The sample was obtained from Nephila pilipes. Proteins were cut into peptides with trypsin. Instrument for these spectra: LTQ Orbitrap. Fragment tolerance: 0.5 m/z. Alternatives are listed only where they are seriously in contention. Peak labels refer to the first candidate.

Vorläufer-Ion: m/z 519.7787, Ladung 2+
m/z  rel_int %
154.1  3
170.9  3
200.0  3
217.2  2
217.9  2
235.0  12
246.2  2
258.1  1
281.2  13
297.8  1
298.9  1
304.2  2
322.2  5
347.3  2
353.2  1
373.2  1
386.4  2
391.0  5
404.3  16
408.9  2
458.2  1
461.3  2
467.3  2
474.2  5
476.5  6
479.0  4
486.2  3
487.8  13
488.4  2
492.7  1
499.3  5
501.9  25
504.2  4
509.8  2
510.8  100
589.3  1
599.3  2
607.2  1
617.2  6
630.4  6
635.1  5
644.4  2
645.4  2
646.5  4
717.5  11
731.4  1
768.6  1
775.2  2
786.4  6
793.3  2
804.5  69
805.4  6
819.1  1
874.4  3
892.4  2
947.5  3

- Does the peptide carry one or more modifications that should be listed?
  Yes. Mods: oxidation on M2.

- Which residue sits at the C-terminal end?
  Lysine, written K.

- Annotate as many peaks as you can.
  y2 at 246.2; y4 at 404.3; y6 at 630.4; y7 at 717.5; y8 at 804.5; y9++ at 476.5; b2 at 235.0; b3 at 322.2; b6 at 635.1; b9 at 892.4; y5-H2O at 499.3; y8-H2O at 786.4; b4-H2O at 391.0; b5-H2O at 504.2; b6-H2O at 617.2; b9-H2O at 874.4; precursor-H2O++ at 510.8; y8 iso1 at 805.4

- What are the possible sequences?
  1) SM[Oxidation]SSLIGTVK: very high, 99%

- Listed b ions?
  b2, b3, b6 and b9.

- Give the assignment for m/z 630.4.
  m/z 630.4 corresponds to y6, i.e. the last 6 residues (LIGTVK), charge 1+.